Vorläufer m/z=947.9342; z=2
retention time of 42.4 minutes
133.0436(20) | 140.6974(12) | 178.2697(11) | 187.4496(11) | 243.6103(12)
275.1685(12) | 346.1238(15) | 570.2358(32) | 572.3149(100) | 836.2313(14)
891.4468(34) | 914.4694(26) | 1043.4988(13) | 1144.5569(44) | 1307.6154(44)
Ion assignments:
ion	m/z
y(5)	572.3149
y(8)	914.4694
y(9)	1043.4988
y(10)	1144.5569
y(11)	1307.6154
b(5)-18	570.2358
C(cam) immonium	133.0436
Top candidate: EIC[Carbamidomethyl]NAYTELNDPATQR
Probability: 90%
Theoretical neutral mass: 1893.8527 Da
Cleavages seen: 5 of 15
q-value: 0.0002
Observed mass: 1893.854 Da
Order not fixed by the main ion series: E1-A5, L9-D11, P12-R16

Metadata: Enzyme used for proteolysis: trypsin. The fragmentation method was HCD, and the measurements were made on Q Exactive.